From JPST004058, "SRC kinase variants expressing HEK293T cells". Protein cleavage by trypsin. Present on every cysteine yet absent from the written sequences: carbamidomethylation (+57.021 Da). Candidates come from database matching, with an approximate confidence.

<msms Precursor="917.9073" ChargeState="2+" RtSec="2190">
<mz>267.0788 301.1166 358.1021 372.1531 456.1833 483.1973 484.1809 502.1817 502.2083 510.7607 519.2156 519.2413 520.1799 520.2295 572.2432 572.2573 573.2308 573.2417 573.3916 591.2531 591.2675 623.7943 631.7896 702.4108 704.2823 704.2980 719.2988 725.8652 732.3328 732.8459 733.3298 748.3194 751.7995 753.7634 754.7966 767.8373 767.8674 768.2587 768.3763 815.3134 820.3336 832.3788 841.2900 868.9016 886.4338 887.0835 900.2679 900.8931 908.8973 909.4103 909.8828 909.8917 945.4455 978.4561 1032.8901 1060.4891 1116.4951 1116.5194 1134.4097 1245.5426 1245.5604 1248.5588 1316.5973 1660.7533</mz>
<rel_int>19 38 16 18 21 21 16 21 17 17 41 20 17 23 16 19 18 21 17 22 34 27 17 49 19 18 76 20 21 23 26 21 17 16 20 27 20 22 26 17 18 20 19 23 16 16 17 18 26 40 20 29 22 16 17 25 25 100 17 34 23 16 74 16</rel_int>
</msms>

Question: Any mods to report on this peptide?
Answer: Yes, as follows: phosphorylation on Y10.

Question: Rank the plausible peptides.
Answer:
1. GNEAFAEGNY(ph)ETAILR (99%)

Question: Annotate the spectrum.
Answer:
b3 301.1166
b4 372.1531
b5 519.2156
b6-H2O 572.2432
b6-NH3 573.2308
y6 702.4108
b7 719.2988
y12^2 732.3328
y13^2 767.8373
y14^2 832.3788
precursor-H3PO4^2 868.9016
precursor-H2O^2 908.8973
y7 945.4455
y9 1116.5194
y10 1245.5426
y11 1316.5973

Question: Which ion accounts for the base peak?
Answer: m/z 1116.5194 is assigned as y9, that is, the last 9 residues (GNYETAILR), charge 1+.

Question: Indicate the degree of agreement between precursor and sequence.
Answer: m/z (calc) = 917.9040; error = +3.6 ppm.

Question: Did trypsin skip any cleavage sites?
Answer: Zero.

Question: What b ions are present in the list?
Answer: b3, b4, b5 and b7.